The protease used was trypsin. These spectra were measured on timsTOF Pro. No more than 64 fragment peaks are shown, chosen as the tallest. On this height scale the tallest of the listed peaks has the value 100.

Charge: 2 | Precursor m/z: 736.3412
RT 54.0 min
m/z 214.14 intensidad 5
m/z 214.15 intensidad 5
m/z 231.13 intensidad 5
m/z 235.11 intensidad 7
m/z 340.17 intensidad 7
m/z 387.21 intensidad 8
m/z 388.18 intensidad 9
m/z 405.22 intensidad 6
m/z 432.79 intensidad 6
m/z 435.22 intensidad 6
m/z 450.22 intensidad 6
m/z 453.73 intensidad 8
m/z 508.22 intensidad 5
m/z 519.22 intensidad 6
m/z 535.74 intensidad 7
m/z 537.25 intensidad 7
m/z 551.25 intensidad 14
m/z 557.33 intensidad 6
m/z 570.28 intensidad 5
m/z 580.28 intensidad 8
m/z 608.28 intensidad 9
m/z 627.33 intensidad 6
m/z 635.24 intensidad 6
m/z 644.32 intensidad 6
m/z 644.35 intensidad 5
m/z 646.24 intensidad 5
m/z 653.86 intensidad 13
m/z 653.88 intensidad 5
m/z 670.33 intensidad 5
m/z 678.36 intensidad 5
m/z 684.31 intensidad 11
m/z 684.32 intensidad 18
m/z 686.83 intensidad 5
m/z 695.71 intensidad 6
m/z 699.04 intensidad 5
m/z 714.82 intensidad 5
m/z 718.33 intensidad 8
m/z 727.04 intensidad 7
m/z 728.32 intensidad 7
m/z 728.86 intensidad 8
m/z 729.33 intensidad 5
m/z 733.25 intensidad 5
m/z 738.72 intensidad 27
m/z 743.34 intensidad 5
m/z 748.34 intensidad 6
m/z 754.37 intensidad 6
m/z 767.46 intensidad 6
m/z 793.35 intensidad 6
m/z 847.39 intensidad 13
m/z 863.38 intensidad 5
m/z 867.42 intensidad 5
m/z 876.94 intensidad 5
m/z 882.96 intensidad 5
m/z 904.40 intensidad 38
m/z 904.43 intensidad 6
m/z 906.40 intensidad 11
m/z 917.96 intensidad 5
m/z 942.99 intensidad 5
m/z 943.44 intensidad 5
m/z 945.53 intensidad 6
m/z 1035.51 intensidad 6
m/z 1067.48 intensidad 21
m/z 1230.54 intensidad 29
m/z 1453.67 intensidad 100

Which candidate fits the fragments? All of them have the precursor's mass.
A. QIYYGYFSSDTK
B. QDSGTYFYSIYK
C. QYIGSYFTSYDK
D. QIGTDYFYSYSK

Option: A; peptide: QIYYGYFSSDTK. Matched fragment ions of the b and y series: 8 for A, 0 for B, 2 for C and 1 for D.

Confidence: 99%
What each peak is:
| m/z | ion |
|---|---|
| 214.15 | a2 |
| 231.13 | y2-NH3 |
| 387.21 | b3-H2O |
| 388.18 | b3-NH3 |
| 405.22 | b3 |
| 450.22 | y4 |
| 537.25 | y5 |
| 551.25 | b4-NH3 |
| 608.28 | b5-NH3 |
| 684.32 | y6 |
| 847.39 | y7 |
| 904.40 | y8 |
| 1067.48 | y9 |
| 1230.54 | y10 |